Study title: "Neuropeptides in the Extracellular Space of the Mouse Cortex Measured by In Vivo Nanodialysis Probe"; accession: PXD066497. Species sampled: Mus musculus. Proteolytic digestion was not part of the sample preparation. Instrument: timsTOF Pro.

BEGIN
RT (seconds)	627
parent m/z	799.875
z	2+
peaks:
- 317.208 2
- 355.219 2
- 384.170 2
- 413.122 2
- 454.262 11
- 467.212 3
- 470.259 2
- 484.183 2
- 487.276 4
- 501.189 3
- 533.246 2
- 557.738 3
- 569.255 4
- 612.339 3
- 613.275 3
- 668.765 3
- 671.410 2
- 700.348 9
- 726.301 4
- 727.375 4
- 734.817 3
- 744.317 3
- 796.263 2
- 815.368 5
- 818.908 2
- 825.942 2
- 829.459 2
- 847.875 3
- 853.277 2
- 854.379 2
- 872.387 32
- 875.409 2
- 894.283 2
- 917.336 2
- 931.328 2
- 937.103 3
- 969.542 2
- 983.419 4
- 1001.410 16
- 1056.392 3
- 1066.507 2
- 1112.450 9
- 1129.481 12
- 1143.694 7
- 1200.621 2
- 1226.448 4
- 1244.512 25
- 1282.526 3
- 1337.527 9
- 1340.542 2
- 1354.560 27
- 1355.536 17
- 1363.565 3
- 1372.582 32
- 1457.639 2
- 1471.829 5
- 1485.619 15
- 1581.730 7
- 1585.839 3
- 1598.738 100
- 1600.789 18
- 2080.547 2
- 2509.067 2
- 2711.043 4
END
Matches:
1. LLQDQEGDMDHGLK 99%
Share of listed intensity explained: 61% | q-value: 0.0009 | Species: Mus musculus | Observed mass: 1597.735 Da | Order taken from the database: Q5-E6, M9-H11, G12-K14
Peak annotations: 470.259 b4, 501.189 int QDQE, 700.348 y6, 727.375 b6, 734.817 y13-17(2+), 815.368 y7, 854.379 y8-18, 872.387 y8, 983.419 y9-18, 1112.450 y10-17, 1129.481 y10, 1244.512 y11, 1282.526 b11, 1354.560 y12-18, 1355.536 y12-17, 1372.582 y12, 1598.738 precursor